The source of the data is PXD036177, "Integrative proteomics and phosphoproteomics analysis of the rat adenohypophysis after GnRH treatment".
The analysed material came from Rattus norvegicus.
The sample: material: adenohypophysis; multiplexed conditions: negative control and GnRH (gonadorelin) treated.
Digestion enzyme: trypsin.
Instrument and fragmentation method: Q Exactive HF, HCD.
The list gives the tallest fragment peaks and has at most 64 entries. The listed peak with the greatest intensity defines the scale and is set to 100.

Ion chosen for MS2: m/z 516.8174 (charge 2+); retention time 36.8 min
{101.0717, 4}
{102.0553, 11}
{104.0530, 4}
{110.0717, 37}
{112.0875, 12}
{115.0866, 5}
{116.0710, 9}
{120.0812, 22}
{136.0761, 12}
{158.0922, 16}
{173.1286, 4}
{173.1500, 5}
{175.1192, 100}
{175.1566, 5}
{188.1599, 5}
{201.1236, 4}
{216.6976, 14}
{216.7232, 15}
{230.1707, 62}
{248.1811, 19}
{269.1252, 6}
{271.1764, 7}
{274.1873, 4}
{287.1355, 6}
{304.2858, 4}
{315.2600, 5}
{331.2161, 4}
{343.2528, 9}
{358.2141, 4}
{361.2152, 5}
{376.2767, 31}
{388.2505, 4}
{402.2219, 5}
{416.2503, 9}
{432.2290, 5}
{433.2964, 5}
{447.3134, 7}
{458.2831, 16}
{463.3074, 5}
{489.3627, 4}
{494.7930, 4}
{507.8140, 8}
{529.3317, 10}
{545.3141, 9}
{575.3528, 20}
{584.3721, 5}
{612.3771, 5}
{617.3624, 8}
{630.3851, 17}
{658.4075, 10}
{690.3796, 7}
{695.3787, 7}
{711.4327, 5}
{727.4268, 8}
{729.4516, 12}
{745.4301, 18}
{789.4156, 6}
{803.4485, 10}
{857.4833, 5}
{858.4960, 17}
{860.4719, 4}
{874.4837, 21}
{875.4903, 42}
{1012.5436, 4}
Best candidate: [TMT6plex]-LDSISLR
Chance of being right: 0.98
Mods: a TMT 6/10/11-plex tag on the N-terminus
Chemical formula: C42[13C]4H82N11[15N]O14
Calculated monoisotopic mass: 1031.6178 Da
Precursor mass error: +2.4 ppm
Intensity explained: 38%
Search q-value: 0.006
Source protein: Collectin-12 (Colec12, Q4V885)
Residues: 394-400
Protein's organism: Rattus norvegicus
Observed mass: 1031.620 Da
Identified fragments:
  175.1192 y1
  575.3528 y5
  690.3796 y6
  343.2528 b1
  458.2831 b2
  545.3141 b3
  745.4301 b5
  158.0922 y1-NH3
  271.1764 y2-NH3
  727.4268 b5-H2O
  315.2600 a1
  507.8140 prec-H2O^2
  112.0875 Imm-R-NH3
  230.1707 tag ion